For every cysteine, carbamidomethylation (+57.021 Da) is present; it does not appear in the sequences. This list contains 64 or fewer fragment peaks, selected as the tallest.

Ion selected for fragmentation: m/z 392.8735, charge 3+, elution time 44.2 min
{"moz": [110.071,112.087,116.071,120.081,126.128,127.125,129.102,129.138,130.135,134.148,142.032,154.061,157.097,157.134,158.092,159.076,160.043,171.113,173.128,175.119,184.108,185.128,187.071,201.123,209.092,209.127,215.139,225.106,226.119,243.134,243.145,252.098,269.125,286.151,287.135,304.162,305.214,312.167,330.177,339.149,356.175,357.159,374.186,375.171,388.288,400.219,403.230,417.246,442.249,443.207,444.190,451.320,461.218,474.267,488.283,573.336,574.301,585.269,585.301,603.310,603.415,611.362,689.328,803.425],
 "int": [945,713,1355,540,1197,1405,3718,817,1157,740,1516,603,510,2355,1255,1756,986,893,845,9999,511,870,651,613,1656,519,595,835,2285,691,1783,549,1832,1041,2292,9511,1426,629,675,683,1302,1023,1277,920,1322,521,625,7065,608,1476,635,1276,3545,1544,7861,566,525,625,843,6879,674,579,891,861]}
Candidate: NKMSLDAIER
Conf.: 0.99
Alternative assignments: -
Molecular formula: C48H85N15O17S | Calculated mass: 1175.5969 Da | Share of listed intensity explained: 68% | Bonds covered: 8 of 9 | Observed mass: 1175.599 Da | Residues whose order the peaks leave open: N1-K2
Fragment assignments:
112.09: R-NH3 immonium
157.13: internal-AI-CO
158.09: y1-NH3+
159.08: internal-DA-CO
173.13: internal-SL-CO
175.12: y1+
185.13: internal-AI
187.07: internal-DA
201.12: internal-SL
209.13: y3++
215.14: internal-IE-CO
226.12: b2-NH3+
243.13: internal-IE
243.15: b2+
286.15: y2-H2O+
287.14: y2-NH3+
304.16: y2+
356.18: b3-H2O+
357.16: b3-NH3+
374.19: b3+
400.22: y3-NH3+
417.25: y3+
443.21: b4-H2O+
444.19: b4-NH3+
461.22: b4+
488.28: y4+
574.30: b5+
585.30: y5-H2O+
603.31: y5+
689.33: b6+
803.43: y7+

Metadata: The study's record names Acyrthosiphon pisum and Mus musculus. Sample conditions: material: tissue membrane protein fraction (pooled TMT mix of six tissues); tmt channels: kidney, heart, brain, liver, brown adipose tissue, white adipose tissue (2 replicates each), tissue mixture; extract: SDC-ACE enriched de-palmitoylated peptides; method: TMTpro labelling, high pH RP fractionation, Orbitrap Exploris 480, HCD; fraction: high pH fraction 03. Proteins were digested with trypsin. Tandem mass spectra were obtained by HCD.